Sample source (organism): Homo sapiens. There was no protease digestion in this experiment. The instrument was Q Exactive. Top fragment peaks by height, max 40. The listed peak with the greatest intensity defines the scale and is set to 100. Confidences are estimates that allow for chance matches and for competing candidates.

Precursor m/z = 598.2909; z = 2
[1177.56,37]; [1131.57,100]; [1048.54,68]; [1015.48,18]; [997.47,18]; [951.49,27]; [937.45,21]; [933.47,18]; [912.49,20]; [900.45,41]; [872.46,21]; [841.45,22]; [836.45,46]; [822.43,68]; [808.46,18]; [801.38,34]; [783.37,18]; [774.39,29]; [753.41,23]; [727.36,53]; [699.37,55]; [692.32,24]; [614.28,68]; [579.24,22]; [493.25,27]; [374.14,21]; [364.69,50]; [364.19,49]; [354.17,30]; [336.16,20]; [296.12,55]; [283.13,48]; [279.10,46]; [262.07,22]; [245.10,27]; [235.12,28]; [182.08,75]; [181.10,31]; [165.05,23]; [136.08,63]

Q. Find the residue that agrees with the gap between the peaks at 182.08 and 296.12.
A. The residue matching the gap of 114.04 is asparagine (N), residue mass 114.04.

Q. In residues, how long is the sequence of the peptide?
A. The peptide has 10 residues.

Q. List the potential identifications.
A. M(+15.99)PEGEKLVNY (firm)

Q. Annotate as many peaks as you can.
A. 182.08 [y1] | 822.43 [y7] | 1048.54 [y9] | 136.08 [immonium Y] | 296.12 [y2] | 279.10 [y2-NH3] | 836.45 [b8-CH4SO] | 900.45 [b8] | 801.38 [b7] | 181.10 [b2-CH4SO] | 245.10 [b2] | 951.49 [y8] | 872.46 [a8] | 374.14 [b3] | 783.37 [b7-H2O] | 997.47 [b9-NH3] | 933.47 [y8-H2O]

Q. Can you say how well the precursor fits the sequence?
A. The calculated m/z is 598.2868, so the error is +6.8 ppm.

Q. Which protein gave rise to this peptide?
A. TBC1 domain family member 9B (TBC1D9B, Q66K14), residues 150 to 159.